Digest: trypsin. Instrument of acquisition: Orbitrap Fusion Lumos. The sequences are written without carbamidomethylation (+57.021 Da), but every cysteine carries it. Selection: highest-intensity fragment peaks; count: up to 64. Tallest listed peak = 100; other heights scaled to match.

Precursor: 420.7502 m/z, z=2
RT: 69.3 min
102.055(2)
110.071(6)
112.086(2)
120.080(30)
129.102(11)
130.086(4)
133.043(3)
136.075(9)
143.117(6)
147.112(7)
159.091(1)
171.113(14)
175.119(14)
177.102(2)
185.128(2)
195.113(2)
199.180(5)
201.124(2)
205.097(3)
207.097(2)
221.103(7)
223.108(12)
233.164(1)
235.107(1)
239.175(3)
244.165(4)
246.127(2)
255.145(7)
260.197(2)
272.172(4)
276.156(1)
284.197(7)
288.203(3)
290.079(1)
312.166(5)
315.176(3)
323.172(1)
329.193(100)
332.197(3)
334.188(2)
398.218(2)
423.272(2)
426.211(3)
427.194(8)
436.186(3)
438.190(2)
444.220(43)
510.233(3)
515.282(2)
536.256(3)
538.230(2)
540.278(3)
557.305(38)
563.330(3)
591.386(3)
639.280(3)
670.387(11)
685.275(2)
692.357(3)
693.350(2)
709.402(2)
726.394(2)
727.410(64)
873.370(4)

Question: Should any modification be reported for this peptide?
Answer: No, none to report.

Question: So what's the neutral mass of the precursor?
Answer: The neutral mass is 839.486 Da, from (m/z − 1.00728) × 2.

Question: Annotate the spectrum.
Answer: 102.06 -> Imm-E, 112.09 -> Imm-R-NH3, 143.12 -> a2, 171.11 -> b2, 175.12 -> y1, 284.20 -> b3, 540.28 -> y5-NH3, 557.31 -> y5, 670.39 -> y6, 709.40 -> y7-H2O, 727.41 -> y7

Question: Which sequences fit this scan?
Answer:
1. LGLGPEVR (90%)

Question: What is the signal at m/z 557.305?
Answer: m/z 557.305 is assigned as y5, that is, the last 5 residues (GPEVR), charge 1+.